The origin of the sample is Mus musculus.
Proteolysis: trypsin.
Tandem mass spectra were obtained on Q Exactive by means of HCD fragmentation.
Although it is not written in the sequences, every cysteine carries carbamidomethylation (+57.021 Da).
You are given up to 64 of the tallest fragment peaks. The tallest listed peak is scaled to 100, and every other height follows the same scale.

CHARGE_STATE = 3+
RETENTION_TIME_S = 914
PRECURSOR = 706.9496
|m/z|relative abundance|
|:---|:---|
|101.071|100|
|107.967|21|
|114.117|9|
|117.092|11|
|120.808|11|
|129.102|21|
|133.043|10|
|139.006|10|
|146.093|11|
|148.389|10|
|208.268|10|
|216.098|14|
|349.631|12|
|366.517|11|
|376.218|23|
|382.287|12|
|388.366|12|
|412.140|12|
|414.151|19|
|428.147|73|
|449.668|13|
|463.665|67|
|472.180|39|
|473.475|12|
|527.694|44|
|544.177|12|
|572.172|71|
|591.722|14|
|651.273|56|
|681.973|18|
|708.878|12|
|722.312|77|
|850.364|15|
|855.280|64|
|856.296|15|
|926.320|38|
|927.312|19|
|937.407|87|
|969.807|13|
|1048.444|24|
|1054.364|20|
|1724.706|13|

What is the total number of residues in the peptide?
Number of residues: 19.

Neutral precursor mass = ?
Taking the proton mass 1.00728 off the m/z and then multiplying by 3 gives 2117.827 Da.

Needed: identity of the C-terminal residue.
Lysine (K).

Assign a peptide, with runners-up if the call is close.
CGGHCPGEAQQSQACDTQK, 0.99

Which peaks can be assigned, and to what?
101.071  Q immonium
129.102  y1-H2O
133.043  a1
216.098  internal QS
376.218  y3
412.140  b4
428.147  b8^2
463.665  b9^2
527.694  b10^2
544.177  a5
572.172  b5
591.722  b11^2
651.273  y5
722.312  y6
850.364  y7
855.280  b8
926.320  b9
937.407  y8
1048.444  y9-NH3
1054.364  b10

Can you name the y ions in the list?
y3, y5, y6, y7 and y8.